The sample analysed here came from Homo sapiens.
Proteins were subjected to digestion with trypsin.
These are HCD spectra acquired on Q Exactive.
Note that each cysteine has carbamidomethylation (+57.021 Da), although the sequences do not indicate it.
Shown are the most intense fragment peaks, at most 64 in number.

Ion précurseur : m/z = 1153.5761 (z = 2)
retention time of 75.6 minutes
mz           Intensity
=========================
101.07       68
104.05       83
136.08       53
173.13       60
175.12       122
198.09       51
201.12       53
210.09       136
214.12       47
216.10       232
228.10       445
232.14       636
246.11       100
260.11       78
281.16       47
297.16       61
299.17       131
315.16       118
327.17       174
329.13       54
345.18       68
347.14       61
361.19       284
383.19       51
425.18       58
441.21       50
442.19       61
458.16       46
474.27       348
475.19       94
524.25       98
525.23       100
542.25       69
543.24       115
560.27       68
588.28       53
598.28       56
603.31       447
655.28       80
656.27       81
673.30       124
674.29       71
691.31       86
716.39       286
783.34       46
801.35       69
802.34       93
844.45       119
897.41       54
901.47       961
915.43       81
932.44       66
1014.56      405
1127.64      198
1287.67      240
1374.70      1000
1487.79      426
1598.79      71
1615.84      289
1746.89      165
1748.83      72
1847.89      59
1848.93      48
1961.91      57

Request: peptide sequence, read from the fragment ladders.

Precursor: m/z 1153.5761; charge: 2+; neutral mass: 2305.138 Da.

The y-ion series, read from the C-terminus, with a start of 19.018 (water plus a proton):
y1 175.12: +156.10 = R
y2 232.14: +57.02 = G
y3 361.19: +129.05 = E
y4 474.27: +113.08 = L/I
y5 603.31: +129.04 = E
y6 716.39: +113.08 = L/I
y7 844.45: +128.06 = Q
y8 901.47: +57.02 = G
y9 1014.56: +113.09 = L/I
y10 1127.64: +113.08 = L/I
y11 1287.67: +160.03 = C(+57.02)
y12 1374.70: +87.03 = S
y13 1487.79: +113.09 = L/I
y14 1615.84: +128.05 = Q
y15 1746.89: +131.05 = M
Remaining mass between the last y ion and MH+: 559.25 = an open gap

The b ladder begins at 1.007 (a proton) and is read from the N-terminus:
b 246.11: +245.10 = a gap consistent with M + N
b 345.18: +99.07 = V
b 560.27: +215.09 = a gap consistent with N + T, or Q + S
b 691.31: +131.04 = M
b 932.44: +241.13 = a gap consistent with L/I + Q

These steps get as far as (245.10 Da)V(215.09 Da)MQLSCLLGQLELEGR, leaving the gaps open. Leu and Ile weigh the same, so both are written L.

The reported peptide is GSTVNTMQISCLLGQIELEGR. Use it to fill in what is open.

The gap of 245.10 is GST, calculated 245.101.
The gap of 215.09 is NT, calculated 215.091.
The whole peptide comes to 2305.141 Da, against 2305.138 measured.

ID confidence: secure, 99%
What each peak is:
175.12  y1
232.14  y2
361.19  y3
474.27  y4
603.31  y5
716.39  y6
844.45  y7
901.47  y8
1014.56  y9
1127.64  y10
1287.67  y11
1374.70  y12
1487.79  y13
1615.84  y14
1746.89  y15
246.11  b3
345.18  b4
560.27  b6
691.31  b7
932.44  b9
228.10  b3-H2O
327.17  b4-H2O
441.21  b5-H2O
442.19  b5-NH3
542.25  b6-H2O
543.24  b6-NH3
673.30  b7-H2O
801.35  b8-H2O
802.34  b8-NH3
915.43  b9-NH3
173.13  int(TV-CO)
198.09  int(NT-H2O)
201.12  int(TV)
214.12  int(VN)
216.10  int(NT)
260.11  int(MQ)
297.16  int(TVN-H2O)
299.17  int(LGQ)
315.16  int(TVN)
329.13  int(NTM-H2O)
347.14  int(NTM)
475.19  int(NTMQ)
101.07  Q immonium
104.05  M immonium